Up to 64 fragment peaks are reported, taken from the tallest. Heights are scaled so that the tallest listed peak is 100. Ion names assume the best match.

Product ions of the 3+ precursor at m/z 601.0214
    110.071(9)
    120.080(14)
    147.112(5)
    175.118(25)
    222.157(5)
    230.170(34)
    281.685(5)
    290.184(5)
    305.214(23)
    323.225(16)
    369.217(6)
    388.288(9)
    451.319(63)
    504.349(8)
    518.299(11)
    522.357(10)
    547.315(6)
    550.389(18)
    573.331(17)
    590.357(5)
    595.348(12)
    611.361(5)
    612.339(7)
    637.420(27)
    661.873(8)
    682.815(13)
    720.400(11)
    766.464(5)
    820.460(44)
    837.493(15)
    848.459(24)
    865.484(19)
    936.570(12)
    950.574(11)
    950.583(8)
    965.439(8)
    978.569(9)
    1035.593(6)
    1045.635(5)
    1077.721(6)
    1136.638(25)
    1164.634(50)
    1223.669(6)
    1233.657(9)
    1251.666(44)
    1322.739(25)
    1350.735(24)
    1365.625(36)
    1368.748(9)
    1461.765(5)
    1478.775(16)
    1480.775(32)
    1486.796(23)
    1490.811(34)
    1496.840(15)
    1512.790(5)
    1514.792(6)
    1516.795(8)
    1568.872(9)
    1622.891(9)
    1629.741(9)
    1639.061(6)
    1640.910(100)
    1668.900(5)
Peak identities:
451.319 y(1)+ +K[+304.2071]
550.389 y(2)+ +V
637.420 y(3)+ +S
766.464 y(4)+ +E
936.570 y(6)+ +LG
590.357 b(2)+ +[+304.2071]-RE
369.217 b(3)++ +F
865.484 b(4)+ +Q
978.569 b(5)+ +L
1035.593 b(6)+ +G
518.299 b(6)++
1164.634 b(7)+ +E
1251.666 b(8)+ +S
1350.735 b(9)+ +V
1322.739 y(9)-H2O+
661.873 y(9)-H2O++
573.331 b(2)-NH3+
720.400 b(3)-NH3+
848.459 b(4)-NH3+
1233.657 b(8)-H2O+
837.493 a(4)+
950.574 a(5)+
1136.638 a(7)+
1223.669 a(8)+
595.348 prec-NH3+++
120.080 imm(F)
305.214 tag ion
Candidate peptides:
1. [+304.2071]-REFQLGESVK[+304.2071] - secure
PTMs: a TMTpro tag on the N-terminus and a TMTpro tag on K10; Elemental formula: C68[13C]14H135N17[15N]4O23; Monoisotopic mass: 1800.0391 Da; Explained intensity: 47%; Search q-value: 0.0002; Protein match: Guanine nucleotide-binding protein subunit alpha-13 (Gna13, P27601); Location: 166-175; Organism: Mus musculus; Neutral mass: 1800.042 Da; Order taken from the database: R1-E2

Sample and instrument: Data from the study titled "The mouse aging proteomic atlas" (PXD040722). Sample species: Mus musculus. The sample: strain: C57BL/6J; genotype: wild type; mixed in run: ages 6, 15, 24 and 30 months. Enzymatic digestion was performed using trypsin. Instrument | Orbitrap Fusion Lumos.